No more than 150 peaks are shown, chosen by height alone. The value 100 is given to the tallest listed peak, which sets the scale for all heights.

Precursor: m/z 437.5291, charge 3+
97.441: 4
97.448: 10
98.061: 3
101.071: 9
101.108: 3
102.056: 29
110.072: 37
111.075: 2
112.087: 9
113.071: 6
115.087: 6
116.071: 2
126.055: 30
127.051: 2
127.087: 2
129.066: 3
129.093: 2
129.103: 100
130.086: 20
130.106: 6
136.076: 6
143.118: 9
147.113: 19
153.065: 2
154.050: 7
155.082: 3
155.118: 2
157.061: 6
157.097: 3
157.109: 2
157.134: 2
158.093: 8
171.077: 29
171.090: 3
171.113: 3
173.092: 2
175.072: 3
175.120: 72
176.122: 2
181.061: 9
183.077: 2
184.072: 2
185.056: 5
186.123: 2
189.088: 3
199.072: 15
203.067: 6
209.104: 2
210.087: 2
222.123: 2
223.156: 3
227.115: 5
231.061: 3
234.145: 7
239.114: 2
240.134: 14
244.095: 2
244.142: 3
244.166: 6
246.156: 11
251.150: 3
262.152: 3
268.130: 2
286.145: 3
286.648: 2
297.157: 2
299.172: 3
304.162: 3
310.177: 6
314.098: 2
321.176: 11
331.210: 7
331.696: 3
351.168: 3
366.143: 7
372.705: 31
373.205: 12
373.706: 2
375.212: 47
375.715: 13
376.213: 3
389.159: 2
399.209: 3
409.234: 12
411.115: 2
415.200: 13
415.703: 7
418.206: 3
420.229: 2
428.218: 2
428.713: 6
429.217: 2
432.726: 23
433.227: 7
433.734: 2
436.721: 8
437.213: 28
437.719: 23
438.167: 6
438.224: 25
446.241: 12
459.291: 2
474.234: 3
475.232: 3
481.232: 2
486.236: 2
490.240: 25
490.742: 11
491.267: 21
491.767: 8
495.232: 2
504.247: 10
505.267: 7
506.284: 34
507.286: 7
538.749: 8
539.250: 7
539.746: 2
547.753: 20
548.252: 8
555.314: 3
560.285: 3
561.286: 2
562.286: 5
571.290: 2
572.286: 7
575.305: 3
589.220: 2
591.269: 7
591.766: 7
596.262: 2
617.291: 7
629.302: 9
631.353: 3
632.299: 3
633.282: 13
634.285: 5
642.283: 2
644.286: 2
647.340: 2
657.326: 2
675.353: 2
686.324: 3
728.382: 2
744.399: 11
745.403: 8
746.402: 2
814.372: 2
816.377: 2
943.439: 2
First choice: ESDDDSRPPHR
Estimated confidence: 0.99
Chemical formula: C51H79N19O22; Backbone bonds with an ion: 9 of 10; Source protein: Microtubule cross-linking factor 3 (Mtcl3, Q6NZL0); Residues: 759-769; Precursor neutral mass: 1309.565 Da; Order not fixed by the main ion series: P9-H10
Fragment matches:
175.120	y1
409.234	y3
506.284	y4
331.696	y5 2+
375.212	y6 2+
432.726	y7 2+
490.240	y8 2+
547.753	y9 2+
591.269	y10 2+
157.109	y1-H2O
158.093	y1-NH3
481.232	y8-H2O 2+
538.749	y9-H2O 2+
199.072	b2-H2O
314.098	b3-H2O
102.056	a1
189.088	a2
110.072	immonium H
112.087	immonium R-NH3
111.075	immonium H iso1
176.122	y1 iso1
375.715	y6 2+ iso1
433.227	y7 2+ iso1
490.742	y8 2+ iso1
507.286	y4 iso1
539.250	y9-H2O 2+ iso1
548.252	y9 2+ iso1
591.766	y10 2+ iso1

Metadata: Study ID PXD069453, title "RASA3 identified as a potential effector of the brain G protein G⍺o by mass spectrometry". The sample was obtained from Mus musculus. The sample: material: whole brain lysate immunoprecipitate; treatment: anti-Gαo IP, GTPγS; dose: 100 µM nucleotide; extract: gel plug in-gel tryptic digest. Proteins were proteolysed with trypsin. Spectra were recorded on Q Exactive Plus using HCD fragmentation.